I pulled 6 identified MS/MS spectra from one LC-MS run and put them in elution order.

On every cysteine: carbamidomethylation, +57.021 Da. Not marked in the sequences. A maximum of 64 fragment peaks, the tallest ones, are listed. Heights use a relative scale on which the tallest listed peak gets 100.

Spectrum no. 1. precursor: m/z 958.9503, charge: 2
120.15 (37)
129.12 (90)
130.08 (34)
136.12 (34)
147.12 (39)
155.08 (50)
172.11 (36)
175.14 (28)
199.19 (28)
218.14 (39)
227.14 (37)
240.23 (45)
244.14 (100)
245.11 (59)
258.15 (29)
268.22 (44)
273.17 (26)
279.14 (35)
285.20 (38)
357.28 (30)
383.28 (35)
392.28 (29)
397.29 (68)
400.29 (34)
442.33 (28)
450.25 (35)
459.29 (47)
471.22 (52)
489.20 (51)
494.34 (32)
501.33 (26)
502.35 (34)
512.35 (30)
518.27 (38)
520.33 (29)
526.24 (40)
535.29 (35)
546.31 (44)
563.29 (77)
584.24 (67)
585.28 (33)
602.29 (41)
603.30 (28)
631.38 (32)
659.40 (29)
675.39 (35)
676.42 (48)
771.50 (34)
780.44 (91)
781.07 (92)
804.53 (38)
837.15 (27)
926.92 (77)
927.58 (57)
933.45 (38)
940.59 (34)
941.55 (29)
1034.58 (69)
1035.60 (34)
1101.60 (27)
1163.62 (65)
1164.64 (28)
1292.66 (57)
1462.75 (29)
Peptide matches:
- EDLPGLEETEETDQIAK (99%)
Mods: none
Elemental formula: C80H129N19O35
Explained intensity: 31%
Matched peaks:
120.15 (37) (?)
129.12 (90) (y1-18)
130.08 (34) (?)
136.12 (34) (?)
147.12 (39) (y1)
155.08 (50) (?)
172.11 (36) (?)
175.14 (28) (?)
199.19 (28) (?)
218.14 (39) (y2)
227.14 (37) (b2-18)
240.23 (45) (?)
244.14 (100) (?)
245.11 (59) (?)
258.15 (29) (?)
268.22 (44) (?)
273.17 (26) (?)
279.14 (35) (?)
285.20 (38) (?)
357.28 (30) (?)
383.28 (35) (?)
392.28 (29) (?)
397.29 (68) (?)
400.29 (34) (?)
442.33 (28) (y4-17)
450.25 (35) (?)
459.29 (47) (y4)
471.22 (52) (?)
489.20 (51) (?)
494.34 (32) (b5-18)
501.33 (26) (?)
502.35 (34) (?)
512.35 (30) (b5)
518.27 (38) (?)
520.33 (29) (?)
526.24 (40) (?)
535.29 (35) (?)
546.31 (44) (?)
563.29 (77) (?)
584.24 (67) (?)
585.28 (33) (?)
602.29 (41) (?)
603.30 (28) (?)
631.38 (32) (?)
659.40 (29) (?)
675.39 (35) (y6)
676.42 (48) (?)
771.50 (34) (?)
780.44 (91) (y14^2)
781.07 (92) (?)
804.53 (38) (y7)
837.15 (27) (y15^2)
926.92 (77) (?)
927.58 (57) (?)
933.45 (38) (y8)
940.59 (34) (?)
941.55 (29) (?)
1034.58 (69) (y9)
1035.60 (34) (y9 iso1)
1101.60 (27) (?)
1163.62 (65) (y10)
1164.64 (28) (y10 iso1)
1292.66 (57) (y11)
1462.75 (29) (y13)

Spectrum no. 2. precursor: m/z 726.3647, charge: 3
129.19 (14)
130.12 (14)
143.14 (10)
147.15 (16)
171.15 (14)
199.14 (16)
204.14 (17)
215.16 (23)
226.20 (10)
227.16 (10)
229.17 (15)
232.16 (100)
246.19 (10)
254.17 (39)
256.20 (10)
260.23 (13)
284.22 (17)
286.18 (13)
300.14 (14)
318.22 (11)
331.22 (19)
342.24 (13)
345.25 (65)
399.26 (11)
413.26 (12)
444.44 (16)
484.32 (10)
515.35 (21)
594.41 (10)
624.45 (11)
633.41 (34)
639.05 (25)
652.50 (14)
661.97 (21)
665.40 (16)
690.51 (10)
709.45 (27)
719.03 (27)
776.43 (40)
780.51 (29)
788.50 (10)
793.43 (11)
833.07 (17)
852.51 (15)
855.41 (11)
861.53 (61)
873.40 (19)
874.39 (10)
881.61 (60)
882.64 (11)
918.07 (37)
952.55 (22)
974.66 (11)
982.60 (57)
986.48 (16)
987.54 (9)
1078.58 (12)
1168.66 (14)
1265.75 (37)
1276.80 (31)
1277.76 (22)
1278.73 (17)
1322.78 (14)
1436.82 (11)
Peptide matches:
- ETDNRQEIIDGLQAYINGK (90%)
Mods: none
Elemental formula: C92H149N27O34
Explained intensity: 17%
Matched peaks:
129.19 (14) (y1-18)
130.12 (14) (?)
143.14 (10) (?)
147.15 (16) (y1)
171.15 (14) (?)
199.14 (16) (?)
204.14 (17) (y2)
215.16 (23) (?)
226.20 (10) (?)
227.16 (10) (?)
229.17 (15) (?)
232.16 (100) (?)
246.19 (10) (?)
254.17 (39) (?)
256.20 (10) (?)
260.23 (13) (?)
284.22 (17) (?)
286.18 (13) (?)
300.14 (14) (y3-18)
318.22 (11) (y3)
331.22 (19) (?)
342.24 (13) (?)
345.25 (65) (?)
399.26 (11) (?)
413.26 (12) (y4-18)
444.44 (16) (?)
484.32 (10) (?)
515.35 (21) (?)
594.41 (10) (y5)
624.45 (11) (?)
633.41 (34) (?)
639.05 (25) (?)
652.50 (14) (?)
661.97 (21) (?)
665.40 (16) (y6)
690.51 (10) (?)
709.45 (27) (?)
719.03 (27) (?)
776.43 (40) (y7-17)
780.51 (29) (?)
788.50 (10) (?)
793.43 (11) (y7)
833.07 (17) (?)
852.51 (15) (?)
855.41 (11) (b7-18)
861.53 (61) (?)
873.40 (19) (b7)
874.39 (10) (b7 iso1)
881.61 (60) (?)
882.64 (11) (?)
918.07 (37) (?)
952.55 (22) (?)
974.66 (11) (?)
982.60 (57) (?)
986.48 (16) (b8)
987.54 (9) (?)
1078.58 (12) (y10)
1168.66 (14) (?)
1265.75 (37) (?)
1276.80 (31) (?)
1277.76 (22) (?)
1278.73 (17) (?)
1322.78 (14) (?)
1436.82 (11) (?)

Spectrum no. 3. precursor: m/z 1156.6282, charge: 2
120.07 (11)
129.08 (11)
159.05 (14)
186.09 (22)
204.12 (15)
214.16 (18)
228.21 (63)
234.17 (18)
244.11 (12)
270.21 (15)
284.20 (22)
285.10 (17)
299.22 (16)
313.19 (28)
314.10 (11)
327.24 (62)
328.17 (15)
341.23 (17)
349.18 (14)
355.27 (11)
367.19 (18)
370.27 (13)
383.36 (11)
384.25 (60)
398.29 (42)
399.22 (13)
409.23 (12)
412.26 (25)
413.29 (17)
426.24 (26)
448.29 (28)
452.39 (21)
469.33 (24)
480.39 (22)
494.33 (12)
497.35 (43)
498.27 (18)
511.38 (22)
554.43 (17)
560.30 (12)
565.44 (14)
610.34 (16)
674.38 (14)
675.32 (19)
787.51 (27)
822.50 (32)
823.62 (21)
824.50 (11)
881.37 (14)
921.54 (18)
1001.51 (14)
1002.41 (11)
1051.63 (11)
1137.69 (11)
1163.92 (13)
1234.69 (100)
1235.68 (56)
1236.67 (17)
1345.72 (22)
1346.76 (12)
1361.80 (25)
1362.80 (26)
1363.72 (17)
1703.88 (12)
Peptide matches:
- INVVAIGPSVQPSEVFNIVDSK (99%)
Mods: none
Elemental formula: C104H170N26O33
Explained intensity: 54%
Matched peaks:
120.07 (11) (imm F)
129.08 (11) (y1-18)
159.05 (14) (?)
186.09 (22) (?)
204.12 (15) (?)
214.16 (18) (?)
228.21 (63) (b2)
234.17 (18) (y2)
244.11 (12) (?)
270.21 (15) (?)
284.20 (22) (?)
285.10 (17) (?)
299.22 (16) (a3)
313.19 (28) (?)
314.10 (11) (?)
327.24 (62) (b3)
328.17 (15) (?)
341.23 (17) (?)
349.18 (14) (y3)
355.27 (11) (?)
367.19 (18) (?)
370.27 (13) (?)
383.36 (11) (?)
384.25 (60) (?)
398.29 (42) (a4)
399.22 (13) (?)
409.23 (12) (b4-17)
412.26 (25) (?)
413.29 (17) (?)
426.24 (26) (b4)
448.29 (28) (y4)
452.39 (21) (?)
469.33 (24) (a5)
480.39 (22) (b5-17)
494.33 (12) (?)
497.35 (43) (b5)
498.27 (18) (b5 iso1)
511.38 (22) (?)
554.43 (17) (?)
560.30 (12) (?)
565.44 (14) (?)
610.34 (16) (b6)
674.38 (14) (?)
675.32 (19) (y6)
787.51 (27) (?)
822.50 (32) (y7)
823.62 (21) (y7 iso1)
824.50 (11) (?)
881.37 (14) (?)
921.54 (18) (y8)
1001.51 (14) (?)
1002.41 (11) (?)
1051.63 (11) (?)
1137.69 (11) (y10)
1163.92 (13) (?)
1234.69 (100) (y11)
1235.68 (56) (y11 iso1)
1236.67 (17) (?)
1345.72 (22) (y12-17)
1346.76 (12) (y12-17 iso1)
1361.80 (25) (?)
1362.80 (26) (y12)
1363.72 (17) (y12 iso1)
1703.88 (12) (?)

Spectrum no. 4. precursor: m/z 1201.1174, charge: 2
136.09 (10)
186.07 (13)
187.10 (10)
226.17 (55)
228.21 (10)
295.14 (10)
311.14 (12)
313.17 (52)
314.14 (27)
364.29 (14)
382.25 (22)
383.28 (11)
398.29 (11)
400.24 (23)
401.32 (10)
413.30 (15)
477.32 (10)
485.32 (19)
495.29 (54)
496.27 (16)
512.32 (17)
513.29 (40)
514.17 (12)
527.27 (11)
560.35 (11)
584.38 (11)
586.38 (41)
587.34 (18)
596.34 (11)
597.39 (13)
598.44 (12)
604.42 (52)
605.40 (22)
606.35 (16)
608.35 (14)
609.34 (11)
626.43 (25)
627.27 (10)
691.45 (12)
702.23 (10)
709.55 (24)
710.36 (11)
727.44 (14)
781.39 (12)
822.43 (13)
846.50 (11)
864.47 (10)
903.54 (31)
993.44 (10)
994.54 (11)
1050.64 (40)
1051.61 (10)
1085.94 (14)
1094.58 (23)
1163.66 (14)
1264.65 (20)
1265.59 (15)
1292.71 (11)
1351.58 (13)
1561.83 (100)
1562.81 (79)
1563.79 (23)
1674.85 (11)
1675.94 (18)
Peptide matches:
- TLPQSSIIPLSGLTEYDTFYR (99%)
Mods: none
Elemental formula: C110H169N25O35
Explained intensity: 39%
Matched peaks:
136.09 (10) (imm Y)
186.07 (13) (?)
187.10 (10) (?)
226.17 (55) (?)
228.21 (10) (?)
295.14 (10) (?)
311.14 (12) (?)
313.17 (52) (?)
314.14 (27) (?)
364.29 (14) (?)
382.25 (22) (?)
383.28 (11) (?)
398.29 (11) (?)
400.24 (23) (?)
401.32 (10) (?)
413.30 (15) (?)
477.32 (10) (?)
485.32 (19) (y3)
495.29 (54) (?)
496.27 (16) (?)
512.32 (17) (?)
513.29 (40) (?)
514.17 (12) (?)
527.27 (11) (b5)
560.35 (11) (?)
584.38 (11) (?)
586.38 (41) (y4)
587.34 (18) (y4 iso1)
596.34 (11) (b6-18)
597.39 (13) (b6-17)
598.44 (12) (?)
604.42 (52) (?)
605.40 (22) (?)
606.35 (16) (?)
608.35 (14) (?)
609.34 (11) (?)
626.43 (25) (?)
627.27 (10) (?)
691.45 (12) (?)
702.23 (10) (?)
709.55 (24) (b7-18)
710.36 (11) (?)
727.44 (14) (b7)
781.39 (12) (y13^2)
822.43 (13) (?)
846.50 (11) (y6-18)
864.47 (10) (y6)
903.54 (31) (?)
993.44 (10) (y7)
994.54 (11) (?)
1050.64 (40) (b10)
1051.61 (10) (b10 iso1)
1085.94 (14) (?)
1094.58 (23) (y8)
1163.66 (14) (?)
1264.65 (20) (y10)
1265.59 (15) (y10 iso1)
1292.71 (11) (?)
1351.58 (13) (y11)
1561.83 (100) (y13)
1562.81 (79) (y13 iso1)
1563.79 (23) (?)
1674.85 (11) (y14)
1675.94 (18) (?)

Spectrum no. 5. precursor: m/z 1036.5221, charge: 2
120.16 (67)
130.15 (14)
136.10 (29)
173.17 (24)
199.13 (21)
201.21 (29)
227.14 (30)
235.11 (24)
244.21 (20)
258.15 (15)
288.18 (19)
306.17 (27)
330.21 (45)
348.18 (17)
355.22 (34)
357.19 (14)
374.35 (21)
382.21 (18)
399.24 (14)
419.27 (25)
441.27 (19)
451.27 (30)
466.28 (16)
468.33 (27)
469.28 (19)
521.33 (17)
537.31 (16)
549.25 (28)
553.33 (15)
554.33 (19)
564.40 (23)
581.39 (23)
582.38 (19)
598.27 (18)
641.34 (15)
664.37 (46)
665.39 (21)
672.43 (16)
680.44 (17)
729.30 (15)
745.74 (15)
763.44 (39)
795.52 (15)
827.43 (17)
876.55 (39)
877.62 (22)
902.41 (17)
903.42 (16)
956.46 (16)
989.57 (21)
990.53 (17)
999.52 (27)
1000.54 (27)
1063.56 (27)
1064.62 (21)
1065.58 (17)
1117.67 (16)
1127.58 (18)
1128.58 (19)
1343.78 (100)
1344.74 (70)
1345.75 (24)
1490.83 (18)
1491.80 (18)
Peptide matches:
- LSFAYFPEQILVDCIEK (99%)
Mods: only the fixed ones
Elemental formula: C97H146N20O28S
Explained intensity: 52%
Matched peaks:
120.16 (67) (imm F)
130.15 (14) (y1-17)
136.10 (29) (imm Y)
173.17 (24) (a2)
199.13 (21) (?)
201.21 (29) (b2)
227.14 (30) (?)
235.11 (24) (?)
244.21 (20) (?)
258.15 (15) (?)
288.18 (19) (?)
306.17 (27) (?)
330.21 (45) (b3-18)
348.18 (17) (b3)
355.22 (34) (?)
357.19 (14) (?)
374.35 (21) (?)
382.21 (18) (?)
399.24 (14) (?)
419.27 (25) (b4)
441.27 (19) (?)
451.27 (30) (?)
466.28 (16) (?)
468.33 (27) (?)
469.28 (19) (?)
521.33 (17) (?)
537.31 (16) (?)
549.25 (28) (y4)
553.33 (15) (?)
554.33 (19) (a5)
564.40 (23) (b5-18)
581.39 (23) (?)
582.38 (19) (b5)
598.27 (18) (?)
641.34 (15) (?)
664.37 (46) (y5)
665.39 (21) (y5 iso1)
672.43 (16) (y11^2)
680.44 (17) (?)
729.30 (15) (b6)
745.74 (15) (?)
763.44 (39) (y6)
795.52 (15) (?)
827.43 (17) (y13^2)
876.55 (39) (y7)
877.62 (22) (y7 iso1)
902.41 (17) (?)
903.42 (16) (?)
956.46 (16) (?)
989.57 (21) (y8)
990.53 (17) (y8 iso1)
999.52 (27) (?)
1000.54 (27) (?)
1063.56 (27) (?)
1064.62 (21) (?)
1065.58 (17) (?)
1117.67 (16) (y9)
1127.58 (18) (?)
1128.58 (19) (?)
1343.78 (100) (y11)
1344.74 (70) (y11 iso1)
1345.75 (24) (?)
1490.83 (18) (y12)
1491.80 (18) (y12 iso1)

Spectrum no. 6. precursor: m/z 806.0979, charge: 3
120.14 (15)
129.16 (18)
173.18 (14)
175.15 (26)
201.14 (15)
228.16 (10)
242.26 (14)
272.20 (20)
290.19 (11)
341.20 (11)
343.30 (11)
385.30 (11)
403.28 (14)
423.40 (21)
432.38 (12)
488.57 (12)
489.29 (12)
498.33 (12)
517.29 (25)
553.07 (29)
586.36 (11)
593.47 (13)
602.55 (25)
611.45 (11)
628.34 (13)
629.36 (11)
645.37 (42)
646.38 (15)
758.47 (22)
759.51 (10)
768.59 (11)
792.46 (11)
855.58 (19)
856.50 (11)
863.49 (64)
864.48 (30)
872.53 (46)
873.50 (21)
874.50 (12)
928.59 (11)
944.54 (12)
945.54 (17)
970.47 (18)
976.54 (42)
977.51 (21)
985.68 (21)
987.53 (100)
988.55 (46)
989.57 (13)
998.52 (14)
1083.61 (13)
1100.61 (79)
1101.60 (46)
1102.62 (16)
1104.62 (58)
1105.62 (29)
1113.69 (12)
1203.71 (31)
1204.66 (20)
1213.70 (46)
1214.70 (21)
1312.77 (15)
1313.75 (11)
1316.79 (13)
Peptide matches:
- KFDVNTSAIQVLIDNIQNLDR (99%)
Mods: none
Elemental formula: C105H174N30O35
Explained intensity: 77%
Matched peaks:
120.14 (15) (imm F)
129.16 (18) (?)
173.18 (14) (?)
175.15 (26) (y1)
201.14 (15) (?)
228.16 (10) (?)
242.26 (14) (?)
272.20 (20) (y2-18)
290.19 (11) (y2)
341.20 (11) (?)
343.30 (11) (?)
385.30 (11) (y3-18)
403.28 (14) (y3)
423.40 (21) (?)
432.38 (12) (b8^2)
488.57 (12) (?)
489.29 (12) (?)
498.33 (12) (?)
517.29 (25) (y4)
553.07 (29) (b10^2)
586.36 (11) (b5-18)
593.47 (13) (b11-18^2)
602.55 (25) (b11^2)
611.45 (11) (?)
628.34 (13) (y5-17)
629.36 (11) (?)
645.37 (42) (y5)
646.38 (15) (y5 iso1)
758.47 (22) (y6)
759.51 (10) (y6 iso1)
768.59 (11) (y13-18^2)
792.46 (11) (b7)
855.58 (19) (?)
856.50 (11) (?)
863.49 (64) (b8)
864.48 (30) (b8 iso1)
872.53 (46) (y7)
873.50 (21) (y7 iso1)
874.50 (12) (?)
928.59 (11) (?)
944.54 (12) (?)
945.54 (17) (?)
970.47 (18) (y8-17)
976.54 (42) (b9)
977.51 (21) (b9 iso1)
985.68 (21) (?)
987.53 (100) (y8)
988.55 (46) (y8 iso1)
989.57 (13) (?)
998.52 (14) (?)
1083.61 (13) (y9-17)
1100.61 (79) (y9)
1101.60 (46) (y9 iso1)
1102.62 (16) (?)
1104.62 (58) (b10)
1105.62 (29) (b10 iso1)
1113.69 (12) (?)
1203.71 (31) (b11)
1204.66 (20) (b11 iso1)
1213.70 (46) (y10)
1214.70 (21) (y10 iso1)
1312.77 (15) (y11)
1313.75 (11) (y11 iso1)
1316.79 (13) (b12)

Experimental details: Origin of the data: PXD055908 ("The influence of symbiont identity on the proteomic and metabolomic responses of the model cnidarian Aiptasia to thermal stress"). Organism: Exaiptasia diaphana. Conditions of this sample: material: host tissue fraction (symbionts removed). The proteins had been digested by trypsin. Fragmentation: HCD; instrument: Orbitrap Fusion Lumos. The fragment scans are low resolution (about ±0.5 m/z).